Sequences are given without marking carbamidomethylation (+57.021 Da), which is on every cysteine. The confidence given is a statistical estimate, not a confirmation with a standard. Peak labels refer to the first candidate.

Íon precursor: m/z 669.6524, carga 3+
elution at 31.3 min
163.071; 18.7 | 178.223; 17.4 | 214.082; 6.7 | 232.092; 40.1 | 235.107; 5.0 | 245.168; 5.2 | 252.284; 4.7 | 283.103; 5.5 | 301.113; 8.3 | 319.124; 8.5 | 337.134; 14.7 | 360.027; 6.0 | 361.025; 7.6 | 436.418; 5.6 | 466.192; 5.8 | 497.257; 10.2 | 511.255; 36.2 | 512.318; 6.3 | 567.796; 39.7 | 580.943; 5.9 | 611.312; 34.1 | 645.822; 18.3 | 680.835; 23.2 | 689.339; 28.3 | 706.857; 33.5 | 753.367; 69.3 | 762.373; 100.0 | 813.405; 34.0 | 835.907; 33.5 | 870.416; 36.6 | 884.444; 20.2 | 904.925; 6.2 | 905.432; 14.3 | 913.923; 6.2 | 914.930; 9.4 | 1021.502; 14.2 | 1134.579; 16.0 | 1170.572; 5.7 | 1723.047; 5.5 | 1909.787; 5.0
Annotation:
ion	m/z
y2 +GS	163.071
y4 +SS	337.134
b4	512.318
b7 +GED	813.405
b8 +A	884.444
b9 +H	1021.502
b9++	511.255
b10 +L	1134.579
b10++	567.796
b11++ +S	611.312
b14++ +SSQ	762.373
b15++ +F	835.907
y3-H2O	232.092
y4-H2O	319.124
y5-H2O	466.192
b12-H2O++	645.822
b13-H2O++	689.339
b14-H2O++	753.367
b16-H2O++	870.416
FS internal	235.107
Match: RLLEGEDAHLSSSQFSSGS
Match probability: 0.99
Mods: none | Theoretical neutral mass: 2005.9341 Da | Precursor mass error: +0.6 ppm | Source protein: Keratin, type I cytoskeletal 14 (KRT14, P02533) | Residues: 417-435 | Taxon: Homo sapiens | Observed mass: 2005.935 Da | Order not fixed by the main ion series: R1-E4, G5-D7, S12-Q14, G18-S19

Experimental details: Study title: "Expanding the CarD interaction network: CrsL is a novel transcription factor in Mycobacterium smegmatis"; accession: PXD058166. The biological source of the sample is Mycolicibacterium smegmatis. Recorded for this sample: material: cells; genotype: CarD-FLAG; treatment: anhydrotetracycline induction; dose: 1 ng/mL anhydrotetracycline; time: exponential phase (6 h); medium: Middlebrook 7H9 with 0.2% glycerol and 0.05% Tween 80; extract: anti-FLAG immunoprecipitation eluate. For digestion, trypsin was used. Fragmentation: HCD; instrument: Orbitrap Fusion Lumos.